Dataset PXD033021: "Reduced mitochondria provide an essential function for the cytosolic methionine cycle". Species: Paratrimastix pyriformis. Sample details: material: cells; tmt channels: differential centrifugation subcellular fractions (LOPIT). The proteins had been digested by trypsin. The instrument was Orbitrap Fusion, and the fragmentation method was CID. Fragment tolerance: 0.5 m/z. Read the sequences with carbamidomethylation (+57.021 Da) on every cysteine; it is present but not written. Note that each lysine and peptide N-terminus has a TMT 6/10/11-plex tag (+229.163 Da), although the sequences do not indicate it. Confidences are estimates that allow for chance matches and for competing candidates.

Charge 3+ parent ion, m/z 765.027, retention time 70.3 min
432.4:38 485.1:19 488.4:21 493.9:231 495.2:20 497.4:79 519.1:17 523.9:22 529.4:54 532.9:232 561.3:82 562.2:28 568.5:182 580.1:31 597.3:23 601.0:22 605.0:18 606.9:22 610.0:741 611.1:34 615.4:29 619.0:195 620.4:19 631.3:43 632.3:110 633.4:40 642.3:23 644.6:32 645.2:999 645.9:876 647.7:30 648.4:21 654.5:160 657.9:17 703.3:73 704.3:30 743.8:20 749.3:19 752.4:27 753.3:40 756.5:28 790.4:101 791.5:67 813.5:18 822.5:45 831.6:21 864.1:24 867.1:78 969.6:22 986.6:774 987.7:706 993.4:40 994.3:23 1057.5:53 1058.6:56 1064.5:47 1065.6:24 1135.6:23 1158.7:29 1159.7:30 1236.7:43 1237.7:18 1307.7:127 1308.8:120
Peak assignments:
  432.4 y3
  493.9 y9²⁺
  529.4 y10²⁺
  532.9 b8²⁺
  561.3 y4
  562.2 y4 iso1
  568.5 b9²⁺
  610.0 b10-H2O²⁺
  619.0 b10²⁺
  632.3 y5
  633.4 y5 iso1
  645.2 b11-H2O²⁺
  648.4 b4
  654.5 b11²⁺
  749.3 b5
  752.4 b13²⁺
  790.4 y7
  791.5 y7 iso1
  831.6 b15²⁺
  867.1 b16²⁺
  986.6 y9
  993.4 b7
  994.3 b7 iso1
  1057.5 y10
  1064.5 b8
  1065.6 b8 iso1
  1135.6 b9
  1158.7 y11
  1307.7 b11
  1308.8 b11 iso1
ID: SSDETDEAATAPVSAAEEQR
Confidence: 99%
Calculated mass: 2292.0556 Da | Share of listed intensity explained: 65% | Cleavages seen: 11 of 19 | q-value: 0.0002 | Protein: Pre-mRNA-splicing factor SYF2 (PAPYR_4133, A0ABQ8UQC1) | Position in protein: 86-105